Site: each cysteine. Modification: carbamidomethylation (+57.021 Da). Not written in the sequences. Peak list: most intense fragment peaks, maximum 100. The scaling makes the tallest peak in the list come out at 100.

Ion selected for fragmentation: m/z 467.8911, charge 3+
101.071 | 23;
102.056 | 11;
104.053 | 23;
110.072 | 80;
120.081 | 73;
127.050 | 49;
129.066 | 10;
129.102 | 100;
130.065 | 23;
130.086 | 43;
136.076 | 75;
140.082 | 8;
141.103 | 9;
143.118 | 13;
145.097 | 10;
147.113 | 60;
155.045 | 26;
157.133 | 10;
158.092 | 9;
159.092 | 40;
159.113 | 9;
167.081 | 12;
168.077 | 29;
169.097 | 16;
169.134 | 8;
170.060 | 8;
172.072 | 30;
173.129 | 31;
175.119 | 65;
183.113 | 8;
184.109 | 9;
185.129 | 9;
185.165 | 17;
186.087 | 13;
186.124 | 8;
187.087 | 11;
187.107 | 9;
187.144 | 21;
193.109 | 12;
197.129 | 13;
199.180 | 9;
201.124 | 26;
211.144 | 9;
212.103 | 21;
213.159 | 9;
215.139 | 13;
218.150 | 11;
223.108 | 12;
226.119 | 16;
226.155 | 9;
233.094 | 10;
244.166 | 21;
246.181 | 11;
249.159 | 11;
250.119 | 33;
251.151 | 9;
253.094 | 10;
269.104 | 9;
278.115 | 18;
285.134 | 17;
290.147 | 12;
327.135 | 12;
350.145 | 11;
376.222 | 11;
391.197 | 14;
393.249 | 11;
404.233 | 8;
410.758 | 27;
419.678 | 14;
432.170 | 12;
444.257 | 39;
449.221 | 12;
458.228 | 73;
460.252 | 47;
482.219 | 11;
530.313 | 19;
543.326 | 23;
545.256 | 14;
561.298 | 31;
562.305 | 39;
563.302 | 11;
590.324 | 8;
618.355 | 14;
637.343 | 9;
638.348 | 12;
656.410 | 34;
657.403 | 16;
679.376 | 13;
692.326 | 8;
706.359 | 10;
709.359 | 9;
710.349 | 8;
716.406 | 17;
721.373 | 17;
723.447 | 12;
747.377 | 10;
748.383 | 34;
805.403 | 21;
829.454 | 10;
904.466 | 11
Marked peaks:
- y1, 147.113
- y2, 246.181
- y3, 393.249
- y3++, 197.129
- y4, 530.313
- y6, 716.406
- y8, 904.466
- b2, 172.072
- y1-H2O, 129.102
- y1-NH3, 130.086
- y3-NH3, 376.222
- b2-NH3, 155.045
- imm. M, 104.053
- imm. H, 110.072
- imm. F, 120.081
Top hit: GNPNDGMSVHFVK (confident)
Modifications: none
Elemental formula: C60H92N18O19S
Calculated mass: 1400.6507 Da
Bonds covered: 7 of 12
Protein match: Apple domain-containing protein (DPMN_082494, A0A9D4BA75)
Position in protein: 984-996
Neutral mass: 1400.651 Da

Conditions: organism=Dreissena rostriformis bugensis. Sample details: material: digestive gland. Enzyme used for proteolysis: trypsin. Spectra were acquired on Q Exactive HF-X.